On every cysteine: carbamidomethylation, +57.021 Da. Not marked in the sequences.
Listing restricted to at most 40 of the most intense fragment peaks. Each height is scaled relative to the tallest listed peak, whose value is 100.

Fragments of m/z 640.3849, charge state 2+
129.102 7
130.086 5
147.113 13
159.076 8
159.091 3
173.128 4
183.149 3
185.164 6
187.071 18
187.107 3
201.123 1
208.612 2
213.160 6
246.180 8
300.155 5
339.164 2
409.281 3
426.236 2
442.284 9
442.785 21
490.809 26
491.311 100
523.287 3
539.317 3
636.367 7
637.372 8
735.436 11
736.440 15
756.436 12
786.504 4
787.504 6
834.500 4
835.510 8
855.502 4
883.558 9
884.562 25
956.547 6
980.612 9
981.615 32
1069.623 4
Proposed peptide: DALPPGSALLVVK
Certainty: near certain, 99%
Could also be: none
Calculated monoisotopic mass: 1278.7547 Da | Matched intensity: 31% | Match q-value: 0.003 | Measured neutral mass: 1278.755 Da | Termini: one end was not made by the enzyme
Fragment assignments: {"y1": 147.113, "y2": 246.180, "y8": 786.504, "y9": 883.558, "y9++": 442.284, "y10": 980.612, "y10++": 490.809, "b2": 187.071, "b3": 300.155, "y1-H2O": 129.102, "y1-NH3": 130.086, "a2": 159.076, "int. PPGS": 339.164, "int. PGSAL": 426.236, "int. PPGSAL": 523.287, "int. PGSALL": 539.317}

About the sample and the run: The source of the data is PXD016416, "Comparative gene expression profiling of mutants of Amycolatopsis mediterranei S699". The biological material was derived from Amycolatopsis mediterranei S699. Sample details: material: cells. Protein cleavage by trypsin. The data come from Q Exactive.